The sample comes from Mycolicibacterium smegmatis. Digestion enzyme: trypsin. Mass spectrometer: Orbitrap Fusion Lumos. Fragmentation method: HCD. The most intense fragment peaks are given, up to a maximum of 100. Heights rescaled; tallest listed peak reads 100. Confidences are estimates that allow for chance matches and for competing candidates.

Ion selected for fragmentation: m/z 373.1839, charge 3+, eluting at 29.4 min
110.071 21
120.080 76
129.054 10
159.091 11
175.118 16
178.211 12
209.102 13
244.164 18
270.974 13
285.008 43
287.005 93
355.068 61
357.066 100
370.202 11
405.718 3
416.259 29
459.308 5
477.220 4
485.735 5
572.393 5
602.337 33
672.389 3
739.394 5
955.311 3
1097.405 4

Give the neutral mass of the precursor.
1116.530 Da, calculated as (m/z − 1.00728) × 3.

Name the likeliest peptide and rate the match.
  FC[Carbamidomethyl]AHWGLAR (0.99)

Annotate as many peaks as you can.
{"imm(H)": 110.071, "imm(F)": 120.080, "imm(W)": 159.091, "y1": 175.118, "y6++": 370.202, "y7++": 405.718, "y4": 416.259, "y8-NH3++": 477.220, "y8++": 485.735, "y5": 602.337, "y6": 739.394}